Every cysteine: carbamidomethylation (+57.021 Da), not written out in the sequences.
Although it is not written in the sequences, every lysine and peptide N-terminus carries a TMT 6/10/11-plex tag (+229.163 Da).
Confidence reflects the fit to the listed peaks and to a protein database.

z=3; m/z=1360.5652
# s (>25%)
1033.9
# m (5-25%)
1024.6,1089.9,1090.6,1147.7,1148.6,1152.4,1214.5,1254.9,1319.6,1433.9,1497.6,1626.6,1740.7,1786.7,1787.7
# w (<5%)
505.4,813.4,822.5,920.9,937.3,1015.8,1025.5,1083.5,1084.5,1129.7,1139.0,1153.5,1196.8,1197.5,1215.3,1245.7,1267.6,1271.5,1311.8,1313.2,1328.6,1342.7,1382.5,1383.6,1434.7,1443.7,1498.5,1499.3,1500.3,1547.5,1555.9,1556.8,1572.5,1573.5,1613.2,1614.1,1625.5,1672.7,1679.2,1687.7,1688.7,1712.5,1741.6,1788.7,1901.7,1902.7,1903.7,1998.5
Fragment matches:
- 505.4: y2
- 937.3: y6
- 1152.4: y8
- 1267.6: y9
- 1382.5: y10
- 1497.6: y11
- 1625.5: y13
- 813.4: y13++
- 1740.7: y14
- 1033.9: y17++
- 1089.9: y18++
- 1147.7: y19++
- 1083.5: b7
- 1214.5: b8
- 1271.5: b9
- 1328.6: b10
- 1443.7: b11
- 1572.5: b12
- 1687.7: b13
- 1786.7: b14
- 1901.7: b15
- 1787.7: b31++
- 1024.6: y17-H2O++
- 1084.5: b7 isotope
- 1153.5: y8 isotope
- 1215.3: b8 isotope
- 1383.6: y10 isotope
- 1498.5: y11 isotope
- 1688.7: b13 isotope
- 1741.6: y14 isotope
- 1902.7: b15 isotope
Candidate: FSEMMNNMGGDEDVDLPEVDGADDDSQDSDDEK
Assignment confidence: high, 99%
Competing matches: none found
Modifications: only the fixed ones; Formula: C158[13C]8H253N39[15N]2O72S3; Precursor error: -0.7 ppm; Share of listed intensity explained: 67%; Bond coverage: 18 of 32

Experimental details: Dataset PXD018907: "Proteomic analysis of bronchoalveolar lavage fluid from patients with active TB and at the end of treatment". The sample analysed here came from Homo sapiens. Recorded for this sample: material: bronchoalveolar lavage fluid supernatant; mixed groups: active TB pretreatment and end of treatment in one TMT set; extract: albumin and IgG depleted, C18 StageTip fractionated peptides; fraction: fraction 2. The protein sample was treated with trypsin for digestion. The measurements used Orbitrap Fusion Lumos as the mass spectrometer and CID for fragmentation. MS2 resolution: low (0.5 m/z tolerance).